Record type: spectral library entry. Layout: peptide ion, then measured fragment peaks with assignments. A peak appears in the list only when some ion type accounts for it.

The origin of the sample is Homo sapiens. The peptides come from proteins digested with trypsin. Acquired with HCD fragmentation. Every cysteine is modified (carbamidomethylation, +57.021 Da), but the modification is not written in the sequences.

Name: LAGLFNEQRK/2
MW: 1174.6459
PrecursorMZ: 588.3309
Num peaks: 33
84.05 7 E-H2O immonium
84.08 19 K-NH3 immonium
86.10 100 L/I immonium
87.06 3 N immonium
101.07 5 Q immonium
102.06 4 E immonium
112.09 4 R-NH3 immonium
120.08 27 F immonium
129.10 16 y1-H2O+
130.09 7 y1-NH3+
143.12 13 int. GL-CO
147.11 10 y1+
157.13 34 a2+
171.11 5 int. GL
185.13 27 b2+
234.12 10 int. FN-CO
242.15 46 b3+
262.12 5 int. FN
303.22 2 y2+
327.24 13 a4+
355.24 3 b4+
431.27 11 y3+
496.27 7 y8++
531.79 7 y9++
560.32 8 y4+
657.33 6 y5-NH3+
674.36 27 y5+
804.40 8 y6-NH3+
821.43 45 y6+
934.51 6 y7+
974.51 3 y8-NH3+
991.53 25 y8+
1062.57 9 y9+
Estimated confidence: very high, 99%

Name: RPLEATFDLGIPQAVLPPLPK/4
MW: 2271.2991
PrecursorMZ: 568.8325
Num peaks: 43
171.11 6 int. LG
175.12 5 b3-H2O++
183.15 9 int. PL-CO
195.11 4 int. PP
198.12 8 int. PQ-CO
201.12 9 int. DL-CO
211.14 7 int. PL
215.14 3 int. LE-CO
226.12 54 int. PQ
226.15 6 y2-H2O+
229.12 8 int. DL
243.14 3 int. LE
244.17 37 y2+
254.16 6 b2+
263.10 9 int. FD
286.14 15 int. DLG
297.16 33 int. PQA
308.20 22 int. LPP
364.15 4 int. TFD
367.24 6 b3+
396.22 15 int. GIPQ
399.22 3 b7-H2O++
421.28 5 int. LPPL
433.21 3 int. FDLG
454.30 11 y4+
468.29 3 a4+
496.29 19 b4+
509.31 9 int. PQAVL
530.33 4 y10++
551.36 100 y5+
640.38 9 a6+
650.36 23 b6-H2O+
664.44 24 y6+
668.37 33 b6+
763.51 13 y7+
815.44 7 b7+
834.55 22 y8+
930.47 39 b8+
1059.66 16 y10+
1082.57 7 b10-H2O+
1100.58 18 b10+
1185.66 5 a11+
1213.66 17 b11+
Estimated confidence: very high, 99%

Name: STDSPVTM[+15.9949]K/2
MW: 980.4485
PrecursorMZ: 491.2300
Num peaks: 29
129.10 31 y1-H2O+
130.09 6 y1-NH3+
147.11 27 y1+
161.09 90 a2+
171.08 57 b2-H2O+
185.06 33 int. DS-H2O
185.09 6 int. SP
189.09 69 b2+
201.12 8 int. VT
203.07 44 int. DS
217.08 10 int. TD
286.10 45 b3-H2O+
294.15 16 y2+
296.16 12 y5++
304.11 28 b3+
331.20 30 y3-CH4SO+
373.13 7 b4-H2O+
395.19 56 y3+
430.27 7 y4-CH4SO+
482.22 10 p-H2O++
494.26 9 y4+
527.32 65 y5-CH4SO+
573.30 30 y5-H2O+
591.32 100 y5+
614.35 48 y6-CH4SO+
678.35 66 y6+
729.37 81 y7-CH4SO+
775.36 12 y7-H2O+
793.37 93 y7+
Estimated confidence: very high, 99%